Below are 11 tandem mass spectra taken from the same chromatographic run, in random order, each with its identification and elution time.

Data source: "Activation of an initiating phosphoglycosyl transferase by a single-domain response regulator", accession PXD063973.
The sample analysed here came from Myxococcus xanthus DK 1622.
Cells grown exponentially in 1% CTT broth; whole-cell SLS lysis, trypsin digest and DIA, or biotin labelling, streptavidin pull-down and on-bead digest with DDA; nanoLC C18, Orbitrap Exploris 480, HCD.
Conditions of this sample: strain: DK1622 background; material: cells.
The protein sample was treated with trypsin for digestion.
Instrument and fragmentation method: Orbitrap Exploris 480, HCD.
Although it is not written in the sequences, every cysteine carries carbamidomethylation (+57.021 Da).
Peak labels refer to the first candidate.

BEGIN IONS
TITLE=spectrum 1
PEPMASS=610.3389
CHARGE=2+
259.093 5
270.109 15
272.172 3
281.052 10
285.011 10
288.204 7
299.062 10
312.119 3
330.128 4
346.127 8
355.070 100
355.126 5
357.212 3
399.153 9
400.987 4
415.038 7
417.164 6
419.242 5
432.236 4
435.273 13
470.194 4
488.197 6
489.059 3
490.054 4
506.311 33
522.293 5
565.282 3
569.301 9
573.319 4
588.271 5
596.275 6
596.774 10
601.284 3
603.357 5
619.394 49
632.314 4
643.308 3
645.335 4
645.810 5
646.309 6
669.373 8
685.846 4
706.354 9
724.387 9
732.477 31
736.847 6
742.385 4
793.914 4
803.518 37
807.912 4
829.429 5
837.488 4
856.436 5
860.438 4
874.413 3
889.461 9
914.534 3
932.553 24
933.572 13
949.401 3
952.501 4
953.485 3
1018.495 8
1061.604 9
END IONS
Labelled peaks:
m/z 288.204: y2 +IR
m/z 435.273: y3 +F
m/z 506.311: y4 +A
m/z 619.394: y5 +L
m/z 732.477: y6 +L
m/z 803.518: y7 +A
m/z 932.553: y8 +E
m/z 1061.604: y9 +E
m/z 417.164: b4
m/z 488.197: b5 +A
m/z 601.284: b6 +L
m/z 522.293: y9-H2O(2+)
m/z 270.109: b3-H2O
m/z 399.153: b4-H2O
m/z 470.194: b5-H2O
m/z 259.093: int(EE)
m/z 312.119: int(EEA-H2O)
m/z 330.128: int(EEA)
m/z 346.127: int(SEE)
ID: ASEEALLAFIR
Certainty: firm, 99%
Recorded at 33.8 min

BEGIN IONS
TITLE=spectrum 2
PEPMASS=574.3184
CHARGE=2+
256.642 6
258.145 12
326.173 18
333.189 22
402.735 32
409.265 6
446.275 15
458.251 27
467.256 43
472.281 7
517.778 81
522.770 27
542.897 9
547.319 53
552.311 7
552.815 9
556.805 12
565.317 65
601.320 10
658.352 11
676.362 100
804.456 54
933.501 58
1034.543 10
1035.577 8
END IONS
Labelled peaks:
m/z 333.189: y3 +ASR
m/z 446.275: y4 +L
m/z 547.319: y5 +T
m/z 676.362: y6 +E
m/z 804.456: y7 +K
m/z 402.735: y7(2+)
m/z 933.501: y8 +E
m/z 467.256: y8(2+)
m/z 1034.543: y9 +T
m/z 517.778: y9(2+)
m/z 472.281: b4
m/z 601.320: b5 +E
m/z 658.352: y6-H2O
m/z 458.251: y8-H2O(2+)
m/z 326.173: b3-H2O
m/z 565.317: p-H2O(2+)
m/z 258.145: int(EK)
ID: LTEKETLASR
Certainty: firm, 99%
Recorded at 8.8 min

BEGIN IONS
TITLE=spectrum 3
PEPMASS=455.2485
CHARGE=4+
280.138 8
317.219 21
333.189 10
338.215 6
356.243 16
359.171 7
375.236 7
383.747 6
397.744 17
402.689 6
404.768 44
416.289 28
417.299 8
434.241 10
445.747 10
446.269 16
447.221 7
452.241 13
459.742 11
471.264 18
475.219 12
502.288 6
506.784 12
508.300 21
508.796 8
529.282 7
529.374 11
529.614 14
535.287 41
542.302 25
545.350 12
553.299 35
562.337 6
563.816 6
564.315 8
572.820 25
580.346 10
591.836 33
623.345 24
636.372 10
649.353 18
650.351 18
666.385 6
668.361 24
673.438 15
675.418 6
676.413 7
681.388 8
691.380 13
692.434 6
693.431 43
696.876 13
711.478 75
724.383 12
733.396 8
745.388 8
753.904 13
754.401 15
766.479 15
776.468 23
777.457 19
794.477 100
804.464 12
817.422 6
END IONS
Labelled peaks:
m/z 673.438: y5
m/z 508.300: y8(2+) +DNI
m/z 572.820: y9(2+) +E
m/z 623.345: y10(2+) +T
m/z 696.876: y11(2+) +F
m/z 753.904: y12(2+) +N
m/z 535.287: y13(3+) +P
m/z 563.816: y9-H2O(2+)
m/z 745.388: y12-NH3(2+)
m/z 754.401: y12(2+) M+1
ID: TLPNFTEDNIKELRK
Certainty: firm, 99%
Likely interfering peptide: ESYLVIGK, 2+, precursor 454.76. Ions: y3 317.219, y4 416.289, y5 529.374, y6 692.434
Recorded at 21.2 min

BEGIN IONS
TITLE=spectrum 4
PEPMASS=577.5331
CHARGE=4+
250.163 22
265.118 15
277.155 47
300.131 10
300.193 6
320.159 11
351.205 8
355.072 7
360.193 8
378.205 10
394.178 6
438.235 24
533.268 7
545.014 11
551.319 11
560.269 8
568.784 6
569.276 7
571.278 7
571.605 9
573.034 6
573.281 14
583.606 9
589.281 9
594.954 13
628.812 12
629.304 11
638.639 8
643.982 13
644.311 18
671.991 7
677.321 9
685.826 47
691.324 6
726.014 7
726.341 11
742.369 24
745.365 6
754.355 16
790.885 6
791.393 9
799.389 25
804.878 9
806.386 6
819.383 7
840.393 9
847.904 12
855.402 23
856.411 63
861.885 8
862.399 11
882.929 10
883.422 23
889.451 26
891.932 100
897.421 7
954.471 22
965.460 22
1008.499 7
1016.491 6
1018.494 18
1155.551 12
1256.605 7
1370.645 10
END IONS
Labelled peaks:
m/z 351.205: y3 +GFK
m/z 438.235: y4 +S
m/z 551.319: y5 +L
m/z 889.451: y9
m/z 1018.494: y10 +E
m/z 1155.551: y11 +H
m/z 1256.605: y12 +T
m/z 628.812: y12(2+)
m/z 1370.645: y13 +N
m/z 685.826: y13(2+)
m/z 742.369: y14(2+) +I
m/z 799.389: y15(2+) +N
m/z 533.268: y15(3+)
m/z 856.411: y16(2+) +N
m/z 571.278: y16(3+)
m/z 891.932: y17(2+) +A
m/z 594.954: y17(3+)
m/z 965.460: y18(2+) +F
m/z 643.982: y18(3+)
m/z 277.155: b2 +IY
m/z 378.205: b3 +T
m/z 671.991: b19(3+)
m/z 569.276: y11-H2O(2+)
m/z 677.321: y13-NH3(2+)
m/z 790.885: y15-NH3(2+)
m/z 847.904: y16-NH3(2+)
m/z 882.929: y17-H2O(2+)
m/z 883.422: y17-NH3(2+)
m/z 360.193: b3-H2O
m/z 806.386: b7-H2O
m/z 573.034: p-H2O(4+)
m/z 573.281: p-NH3(4+)
m/z 265.118: int(YT)
m/z 300.131: int(ANN)
m/z 320.159: int(TFA)
m/z 644.311: y18(3+) M+1
m/z 791.393: y15-NH3(2+) M+1
ID: IYTFANNINTHEGGSHLSGFK
Certainty: firm, 99%
Recorded at 21.3 min

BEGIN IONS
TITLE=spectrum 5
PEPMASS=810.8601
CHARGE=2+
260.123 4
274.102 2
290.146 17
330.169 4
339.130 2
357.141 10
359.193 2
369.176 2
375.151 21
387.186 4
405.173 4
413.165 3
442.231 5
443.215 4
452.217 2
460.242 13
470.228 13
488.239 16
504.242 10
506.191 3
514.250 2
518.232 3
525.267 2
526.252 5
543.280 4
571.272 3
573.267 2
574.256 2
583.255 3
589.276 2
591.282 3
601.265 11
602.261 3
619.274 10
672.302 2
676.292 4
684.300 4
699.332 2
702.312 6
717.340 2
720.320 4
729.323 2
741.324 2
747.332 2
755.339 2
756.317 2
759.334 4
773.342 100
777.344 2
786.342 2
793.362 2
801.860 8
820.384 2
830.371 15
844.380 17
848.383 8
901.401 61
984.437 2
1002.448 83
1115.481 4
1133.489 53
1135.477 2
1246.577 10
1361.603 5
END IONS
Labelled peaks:
m/z 290.146: y2 +DR
m/z 405.173: y3 +D
m/z 504.242: y4 +V
m/z 676.292: y6 +GD
m/z 773.342: y7 +P
m/z 844.380: y8 +A
m/z 901.401: y9 +G
m/z 1133.489: y11 +MT
m/z 1246.577: y12 +L
m/z 1361.603: y13 +D
m/z 260.123: b3 +TGT
m/z 375.151: b4 +D
m/z 488.239: b5 +L
m/z 619.274: b6 +M
m/z 720.320: b7 +T
m/z 777.344: b8 +G
m/z 848.383: b9 +A
m/z 1002.448: b11 +PG
m/z 755.339: y7-H2O
m/z 756.317: y7-NH3
m/z 1115.481: y11-H2O
m/z 672.302: y13-H2O(2+)
m/z 357.141: b4-H2O
m/z 470.228: b5-H2O
m/z 601.265: b6-H2O
m/z 702.312: b7-H2O
m/z 759.334: b8-H2O
m/z 830.371: b9-H2O
m/z 984.437: b11-H2O
m/z 460.242: a5
m/z 591.282: a6
m/z 820.384: a9
m/z 801.860: p-H2O(2+)
m/z 274.102: int(GTD)
m/z 330.169: int(TDL)
m/z 369.176: int(PGDV)
m/z 387.186: int(GTDL)
ID: TGTDLMTGAPGDVDDR
Certainty: firm, 99%
Recorded at 19.3 min

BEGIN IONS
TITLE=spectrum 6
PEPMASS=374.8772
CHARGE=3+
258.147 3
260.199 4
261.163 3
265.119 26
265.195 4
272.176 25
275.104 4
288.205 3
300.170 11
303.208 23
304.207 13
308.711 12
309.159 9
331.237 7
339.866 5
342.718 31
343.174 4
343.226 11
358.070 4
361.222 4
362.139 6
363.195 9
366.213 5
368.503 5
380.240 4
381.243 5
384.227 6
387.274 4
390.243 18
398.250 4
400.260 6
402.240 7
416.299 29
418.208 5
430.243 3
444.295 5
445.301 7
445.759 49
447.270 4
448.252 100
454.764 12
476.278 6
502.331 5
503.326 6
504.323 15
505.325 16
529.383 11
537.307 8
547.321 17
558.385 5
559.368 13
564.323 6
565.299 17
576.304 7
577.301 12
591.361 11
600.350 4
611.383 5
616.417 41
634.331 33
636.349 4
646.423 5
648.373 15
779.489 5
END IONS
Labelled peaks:
m/z 416.299: y3 +IKR
m/z 529.383: y4 +I
m/z 265.195: y4(2+)
m/z 616.417: y5 +S
m/z 308.711: y5(2+)
m/z 390.243: y6(2+) +Y
m/z 454.764: y7(2+) +E
m/z 381.243: y6-H2O(2+)
m/z 445.759: y7-H2O(2+)
ID: DVEYSIIKR
Certainty: firm, 99%
Recorded at 17.9 min

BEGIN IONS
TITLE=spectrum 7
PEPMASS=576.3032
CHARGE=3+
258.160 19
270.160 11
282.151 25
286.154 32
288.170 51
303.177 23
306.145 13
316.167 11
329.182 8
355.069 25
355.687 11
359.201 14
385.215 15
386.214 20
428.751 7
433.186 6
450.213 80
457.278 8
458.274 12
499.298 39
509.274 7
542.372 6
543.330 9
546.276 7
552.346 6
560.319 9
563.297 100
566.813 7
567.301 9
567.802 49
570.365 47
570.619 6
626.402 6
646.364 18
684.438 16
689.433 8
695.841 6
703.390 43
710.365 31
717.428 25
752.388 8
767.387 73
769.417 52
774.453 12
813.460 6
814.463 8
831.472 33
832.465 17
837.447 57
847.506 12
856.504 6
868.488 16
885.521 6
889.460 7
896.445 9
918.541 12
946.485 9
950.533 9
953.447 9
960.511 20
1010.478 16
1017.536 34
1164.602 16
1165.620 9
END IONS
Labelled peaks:
m/z 303.177: y2 +QR
m/z 450.213: y3 +M(+15.99)
m/z 563.297: y4 +I
m/z 282.151: y4(2+)
m/z 710.365: y5 +F
m/z 355.687: y5(2+)
m/z 767.387: y6 +G
m/z 953.447: y8 +GE
m/z 1010.478: y9 +G
m/z 457.278: b5
m/z 570.365: b6 +L
m/z 717.428: b7 +F
m/z 774.453: b8 +G
m/z 831.472: b9 +G
m/z 960.511: b10 +E
m/z 1017.536: b11 +G
m/z 509.274: b11(2+)
m/z 1164.602: b12 +F
m/z 286.154: y2-NH3
m/z 386.214: y3-CH4SO
m/z 433.186: y3-NH3
m/z 499.298: y4-CH4SO
m/z 546.276: y4-NH3
m/z 646.364: y5-CH4SO
m/z 703.390: y6-CH4SO
m/z 552.346: b6-H2O
m/z 813.460: b9-H2O
m/z 689.433: a7
m/z 570.619: p-NH3(3+)
m/z 329.182: int(LGTG)
ID: KLGTGLFGGEGFIM(+15.99)QR
Certainty: firm, 99%
Recorded at 26.9 min

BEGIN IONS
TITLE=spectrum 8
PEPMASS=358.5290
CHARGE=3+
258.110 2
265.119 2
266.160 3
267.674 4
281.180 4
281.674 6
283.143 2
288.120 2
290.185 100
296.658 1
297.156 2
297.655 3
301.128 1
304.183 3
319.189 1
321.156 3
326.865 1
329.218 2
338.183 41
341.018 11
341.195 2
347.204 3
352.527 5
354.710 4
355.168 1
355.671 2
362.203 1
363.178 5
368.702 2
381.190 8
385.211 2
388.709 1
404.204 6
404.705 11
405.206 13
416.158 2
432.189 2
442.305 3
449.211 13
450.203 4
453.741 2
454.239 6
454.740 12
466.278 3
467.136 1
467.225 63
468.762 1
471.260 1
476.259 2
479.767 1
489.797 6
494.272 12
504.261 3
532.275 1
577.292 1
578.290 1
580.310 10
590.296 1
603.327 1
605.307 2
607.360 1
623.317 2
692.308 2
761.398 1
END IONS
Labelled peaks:
m/z 338.183: y2 +YR
m/z 467.225: y3 +E
m/z 580.310: y4 +L
m/z 347.204: y5(2+) +L
m/z 468.762: y7(2+) +KD
m/z 266.160: b2 +HK
m/z 381.190: b3 +D
m/z 494.272: b4 +L
m/z 607.360: b5 +L
m/z 304.183: b5(2+)
m/z 368.702: b6(2+) +E
m/z 321.156: y2-NH3
m/z 449.211: y3-H2O
m/z 450.203: y3-NH3
m/z 363.178: b3-H2O
m/z 476.259: b4-H2O
m/z 466.278: a4
m/z 352.527: p-H2O(3+)
ID: HKDLLEYR
Certainty: firm, 99%
Recorded at 13.0 min

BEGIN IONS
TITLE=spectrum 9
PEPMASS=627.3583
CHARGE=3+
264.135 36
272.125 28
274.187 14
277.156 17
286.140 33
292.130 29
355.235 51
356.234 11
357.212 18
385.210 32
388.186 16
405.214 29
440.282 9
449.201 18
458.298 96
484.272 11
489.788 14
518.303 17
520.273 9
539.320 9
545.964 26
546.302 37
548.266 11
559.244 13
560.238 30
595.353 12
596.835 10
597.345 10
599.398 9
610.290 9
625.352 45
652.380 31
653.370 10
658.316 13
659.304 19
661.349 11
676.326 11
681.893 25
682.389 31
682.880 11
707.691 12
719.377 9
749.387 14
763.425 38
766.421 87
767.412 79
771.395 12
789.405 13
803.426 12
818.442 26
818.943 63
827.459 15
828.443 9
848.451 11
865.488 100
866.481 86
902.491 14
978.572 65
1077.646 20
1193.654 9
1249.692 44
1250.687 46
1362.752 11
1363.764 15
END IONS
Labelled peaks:
m/z 458.298: y4
m/z 595.353: y5 +H
m/z 652.380: y6 +G
m/z 766.421: y7 +N
m/z 865.488: y8 +V
m/z 978.572: y9 +I
m/z 489.788: y9(2+)
m/z 1077.646: y10 +V
m/z 539.320: y10(2+)
m/z 596.835: y11(2+) +D
m/z 1249.692: y12 +G
m/z 625.352: y12(2+)
m/z 1362.752: y13 +L
m/z 681.893: y13(2+)
m/z 763.425: y14(2+) +Y
m/z 827.459: y15(2+) +Q
m/z 355.235: b3 +LLQ
m/z 518.303: b4 +Y
m/z 803.426: b7 +LGD
m/z 902.491: b8 +V
m/z 440.282: y4-H2O
m/z 749.387: y7-NH3
m/z 848.451: y8-NH3
m/z 818.442: y15-H2O(2+)
m/z 818.943: y15-NH3(2+)
m/z 264.135: int(QY-CO)
m/z 272.125: int(GDV)
m/z 277.156: int(YL)
m/z 286.140: int(LGD)
m/z 292.130: int(QY)
m/z 385.210: int(LGDV)
m/z 405.214: int(LQY)
m/z 449.201: int(YLGD)
m/z 682.389: y13(2+) M+1
m/z 1250.687: y12 M+1
m/z 1363.764: y13 M+1
ID: LLQYLGDVIVNGHPTIK
Certainty: firm, 99%
Recorded at 30.0 min

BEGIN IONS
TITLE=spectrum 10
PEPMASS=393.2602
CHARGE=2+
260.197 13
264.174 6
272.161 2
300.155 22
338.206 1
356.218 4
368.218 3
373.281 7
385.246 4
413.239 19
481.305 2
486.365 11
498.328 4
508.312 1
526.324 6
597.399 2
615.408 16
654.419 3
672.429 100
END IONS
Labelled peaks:
m/z 260.197: y2 +IK
m/z 373.281: y3 +L
m/z 486.365: y4 +L
m/z 615.408: y5 +E
m/z 672.429: y6 +G
m/z 300.155: b3 +LGE
m/z 413.239: b4 +L
m/z 526.324: b5 +L
m/z 597.399: y5-H2O
m/z 654.419: y6-H2O
m/z 508.312: b5-H2O
m/z 272.161: a3
m/z 385.246: a4
m/z 498.328: a5
m/z 338.206: int(ELL-H2O)
m/z 356.218: int(ELL)
ID: LGELLIK
Certainty: firm, 98%
Recorded at 23.7 min

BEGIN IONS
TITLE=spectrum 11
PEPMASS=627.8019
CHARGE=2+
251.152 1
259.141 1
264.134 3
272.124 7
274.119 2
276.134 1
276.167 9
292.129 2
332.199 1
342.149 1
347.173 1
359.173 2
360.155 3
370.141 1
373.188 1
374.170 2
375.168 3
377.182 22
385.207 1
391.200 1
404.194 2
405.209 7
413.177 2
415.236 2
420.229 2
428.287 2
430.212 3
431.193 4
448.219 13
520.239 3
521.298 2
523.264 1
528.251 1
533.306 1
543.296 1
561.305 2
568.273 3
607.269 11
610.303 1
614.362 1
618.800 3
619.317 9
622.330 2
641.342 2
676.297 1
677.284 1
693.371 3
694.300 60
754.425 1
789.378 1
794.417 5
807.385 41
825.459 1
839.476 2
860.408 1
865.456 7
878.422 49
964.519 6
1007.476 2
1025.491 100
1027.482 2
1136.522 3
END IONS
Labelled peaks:
m/z 276.167: y2 +TR
m/z 405.209: y3 +E
m/z 520.239: y4 +D
m/z 607.269: y5 +S
m/z 694.300: y6 +S
m/z 807.385: y7 +I
m/z 404.194: y7(2+)
m/z 878.422: y8 +A
m/z 1025.491: y9 +F
m/z 377.182: b3 +TQF
m/z 448.219: b4 +A
m/z 561.305: b5 +I
m/z 259.141: y2-NH3
m/z 676.297: y6-H2O
m/z 789.378: y7-H2O
m/z 860.408: y8-H2O
m/z 1007.476: y9-H2O
m/z 1136.522: y10-NH3
m/z 568.273: y10-H2O(2+)
m/z 359.173: b3-H2O
m/z 360.155: b3-NH3
m/z 430.212: b4-H2O
m/z 431.193: b4-NH3
m/z 543.296: b5-H2O
m/z 533.306: a5
m/z 618.800: p-H2O(2+)
m/z 276.134: int(QF)
m/z 332.199: int(FAI)
m/z 347.173: int(QFA)
ID: TQFAISSDETR
Certainty: firm, 99%
Recorded at 16.8 min